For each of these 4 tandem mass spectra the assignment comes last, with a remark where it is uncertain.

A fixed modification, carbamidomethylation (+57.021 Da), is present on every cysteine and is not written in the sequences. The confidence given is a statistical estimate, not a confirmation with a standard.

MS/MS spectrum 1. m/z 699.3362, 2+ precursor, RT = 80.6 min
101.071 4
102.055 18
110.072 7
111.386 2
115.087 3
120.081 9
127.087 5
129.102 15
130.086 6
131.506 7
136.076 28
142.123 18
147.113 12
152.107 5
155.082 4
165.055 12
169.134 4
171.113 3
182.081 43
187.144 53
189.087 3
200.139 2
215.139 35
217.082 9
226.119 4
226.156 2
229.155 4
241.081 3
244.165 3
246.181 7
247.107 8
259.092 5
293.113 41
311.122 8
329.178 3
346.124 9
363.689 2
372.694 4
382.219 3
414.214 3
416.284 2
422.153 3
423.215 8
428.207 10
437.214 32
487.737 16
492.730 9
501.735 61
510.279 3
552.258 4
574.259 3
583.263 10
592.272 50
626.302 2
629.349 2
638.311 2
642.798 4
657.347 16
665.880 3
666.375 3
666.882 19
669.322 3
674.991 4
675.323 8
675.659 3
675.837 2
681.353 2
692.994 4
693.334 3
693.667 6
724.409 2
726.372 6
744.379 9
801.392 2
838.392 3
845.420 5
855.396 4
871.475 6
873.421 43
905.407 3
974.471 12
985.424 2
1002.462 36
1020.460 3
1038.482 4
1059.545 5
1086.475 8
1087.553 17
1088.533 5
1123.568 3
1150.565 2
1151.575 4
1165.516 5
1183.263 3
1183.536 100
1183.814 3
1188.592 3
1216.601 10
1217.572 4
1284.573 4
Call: ITPGARGAFSEEY 99%
Modifications: none; Precursor error: -3.2 ppm; Termini: one end was not made by the enzyme; Order taken from the database: G4-A8, S10-E11
Assigned peaks: 102.055 = immonium E, 120.081 = immonium F, 127.087 = PG-CO internal, 136.076 = immonium Y, 155.082 = PG internal, 182.081 = y1+, 187.144 = a2+, 189.087 = SE-CO internal, 215.139 = b2+, 217.082 = SE internal, 226.119 = PGA internal, 241.081 = EE-H2O internal, 259.092 = EE internal, 293.113 = y2-H2O+, 311.122 = y2+, 346.124 = SEE internal, 382.219 = PGAR internal, 422.153 = y3-H2O+, 510.279 = PGARGA internal, 583.263 = y11-H2O++, 592.272 = y11++, 642.798 = y12++, 724.409 = b8+, 871.475 = b9+, 1086.475 = y10+, 1087.553 = b11+, 1165.516 = y11-H2O+, 1183.536 = y11+, 1188.592 = a12+, 1216.601 = b12+, 1284.573 = y12+

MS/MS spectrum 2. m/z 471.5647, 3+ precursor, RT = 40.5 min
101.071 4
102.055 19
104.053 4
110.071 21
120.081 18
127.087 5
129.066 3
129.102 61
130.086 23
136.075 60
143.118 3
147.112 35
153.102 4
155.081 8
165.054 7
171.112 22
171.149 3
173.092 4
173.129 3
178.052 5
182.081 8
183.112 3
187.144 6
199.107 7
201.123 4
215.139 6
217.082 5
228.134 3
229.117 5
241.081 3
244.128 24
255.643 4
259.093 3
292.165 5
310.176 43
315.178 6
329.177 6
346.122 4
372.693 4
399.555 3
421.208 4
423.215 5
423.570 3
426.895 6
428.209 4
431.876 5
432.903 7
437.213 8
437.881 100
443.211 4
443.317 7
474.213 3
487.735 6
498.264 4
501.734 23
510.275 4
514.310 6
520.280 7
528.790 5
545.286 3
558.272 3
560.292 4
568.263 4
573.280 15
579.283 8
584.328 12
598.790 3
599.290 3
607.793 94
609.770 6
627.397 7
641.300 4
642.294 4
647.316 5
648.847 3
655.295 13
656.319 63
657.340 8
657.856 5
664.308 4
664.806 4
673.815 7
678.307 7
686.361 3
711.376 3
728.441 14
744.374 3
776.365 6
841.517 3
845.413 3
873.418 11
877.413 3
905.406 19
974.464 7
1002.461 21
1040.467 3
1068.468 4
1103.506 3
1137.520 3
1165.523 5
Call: TPGARGAFSEEYK 99%
Modifications: none; Precursor error: -0.7 ppm; Termini: one end was not made by the enzyme; Order taken from the database: A4-F8
Assigned peaks: 101.071 = GA-CO internal, 102.055 = immonium E, 120.081 = immonium F, 127.087 = PG-CO internal, 129.066 = GA internal, 129.102 = y1-H2O+, 130.086 = y1-NH3+, 136.075 = immonium Y, 147.112 = y1+, 155.081 = PG internal, 171.112 = a2+, 199.107 = b2+, 217.082 = SE internal, 228.134 = a3+, 241.081 = EE-H2O internal, 259.093 = EE internal, 292.165 = y2-H2O+, 310.176 = y2+, 346.122 = SEE internal, 421.208 = y3-H2O+, 423.215 = b9++, 437.881 = y12+++, 487.735 = b10++, 510.275 = PGARGA internal, 568.263 = y4+, 579.283 = y10++, 598.790 = y11-H2O++, 599.290 = y11-H2O++ 13C, 607.793 = y11++, 647.316 = y12-H2O++, 655.295 = y5+, 656.319 = y12++, 974.464 = b10+, 1103.506 = b11+

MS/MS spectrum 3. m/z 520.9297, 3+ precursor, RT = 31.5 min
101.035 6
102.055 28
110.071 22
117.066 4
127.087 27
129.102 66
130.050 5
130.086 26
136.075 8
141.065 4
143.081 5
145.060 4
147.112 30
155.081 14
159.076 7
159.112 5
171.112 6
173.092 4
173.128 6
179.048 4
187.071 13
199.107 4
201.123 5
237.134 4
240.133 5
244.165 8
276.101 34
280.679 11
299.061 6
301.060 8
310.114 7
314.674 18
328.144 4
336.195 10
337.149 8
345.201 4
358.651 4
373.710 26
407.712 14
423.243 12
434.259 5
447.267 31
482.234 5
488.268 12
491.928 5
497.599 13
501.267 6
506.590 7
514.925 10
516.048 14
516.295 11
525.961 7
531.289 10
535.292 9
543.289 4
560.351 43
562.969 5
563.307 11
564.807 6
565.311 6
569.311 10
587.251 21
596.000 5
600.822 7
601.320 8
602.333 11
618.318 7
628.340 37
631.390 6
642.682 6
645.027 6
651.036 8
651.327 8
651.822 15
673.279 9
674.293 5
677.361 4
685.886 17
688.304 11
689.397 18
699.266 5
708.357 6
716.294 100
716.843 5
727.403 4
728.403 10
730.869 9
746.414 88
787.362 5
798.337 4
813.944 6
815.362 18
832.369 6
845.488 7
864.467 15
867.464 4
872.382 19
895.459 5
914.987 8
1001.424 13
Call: (carb)-GGSRGEEVGELSRGK 80%; alternatively other 20%
Assigned peaks: 101.035 = b1+, 102.055 = immonium E, 117.066 = GS-CO internal, 129.102 = y1-H2O+, 130.086 = y1-NH3+, 145.060 = GS internal, 147.112 = y1+, 159.076 = GE-CO internal, 173.128 = LS-CO internal, 187.071 = GE internal, 201.123 = LS internal, 280.679 = y5++, 336.195 = y6-H2O++, 345.201 = y6++, 358.651 = b7++, 373.710 = y7++, 423.243 = y8++, 447.267 = y4+, 514.925 = precursor-H2O+++, 543.289 = y10-H2O++, 560.351 = y5+, 587.251 = b6+, 688.304 = a7+, 689.397 = y6+, 699.266 = b7-NH3+, 716.294 = b7+, 728.403 = y7-H2O+, 730.869 = y14++, 746.414 = y7+, 787.362 = a8+, 798.337 = b8-NH3+, 815.362 = b8+, 845.488 = y8+, 872.382 = b9+, 1001.424 = b10+

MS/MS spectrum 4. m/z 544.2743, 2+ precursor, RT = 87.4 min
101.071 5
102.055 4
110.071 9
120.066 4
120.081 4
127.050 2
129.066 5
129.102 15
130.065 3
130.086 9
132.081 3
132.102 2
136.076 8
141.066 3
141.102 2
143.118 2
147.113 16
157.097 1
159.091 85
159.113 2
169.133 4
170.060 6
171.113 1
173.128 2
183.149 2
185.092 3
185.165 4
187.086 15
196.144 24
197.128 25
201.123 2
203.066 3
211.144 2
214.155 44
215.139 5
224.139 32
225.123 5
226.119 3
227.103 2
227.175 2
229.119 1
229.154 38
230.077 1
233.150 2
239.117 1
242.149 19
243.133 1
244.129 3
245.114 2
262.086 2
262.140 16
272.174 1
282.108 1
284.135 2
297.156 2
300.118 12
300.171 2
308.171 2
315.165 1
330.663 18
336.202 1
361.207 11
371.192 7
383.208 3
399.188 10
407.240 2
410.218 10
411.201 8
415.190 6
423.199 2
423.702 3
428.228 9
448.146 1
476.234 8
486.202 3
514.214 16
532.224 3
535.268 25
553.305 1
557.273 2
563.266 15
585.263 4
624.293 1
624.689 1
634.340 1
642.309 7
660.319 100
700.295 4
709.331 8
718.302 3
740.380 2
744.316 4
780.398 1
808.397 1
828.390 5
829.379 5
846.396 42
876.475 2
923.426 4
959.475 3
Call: QLWPSDVDK 99%
Modifications: none; Precursor error: -0.5 ppm; Termini: one end was not made by the enzyme; Order taken from the database: none
Assigned peaks: 101.071 = a1+, 129.102 = y1-H2O+, 130.086 = y1-NH3+, 147.113 = y1+, 157.097 = PS-CO internal, 159.091 = immonium W, 185.092 = PS internal, 203.066 = SD internal, 214.155 = a2+, 224.139 = b2-H2O+, 225.123 = b2-NH3+, 242.149 = b2+, 244.129 = y2-H2O+, 245.114 = y2-NH3+, 262.140 = y2+, 272.174 = LW-CO internal, 282.108 = PSD-H2O internal, 300.118 = PSD internal, 300.171 = LW internal, 330.663 = y6++, 361.207 = y3+, 399.188 = PSDV internal, 410.218 = b3-H2O+, 411.201 = b3-NH3+, 415.190 = y7-NH3++, 423.702 = y7++, 428.228 = b3+, 476.234 = y4+, 514.214 = PSDVD internal, 535.268 = precursor-H2O++, 563.266 = y5+, 642.309 = y6-H2O+, 660.319 = y6+, 709.331 = b6-H2O+, 808.397 = b7-H2O+, 828.390 = y7-H2O+, 829.379 = y7-NH3+, 846.396 = y7+, 923.426 = b8-H2O+, 959.475 = y8+

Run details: Sampled organism(s): Homo sapiens. Sample conditions: material: brain; extract: sarkosyl-insoluble fraction; method: label-free LC-MS/MS, Q Exactive Plus. The proteins had been digested by trypsin. Fragmentation type: HCD.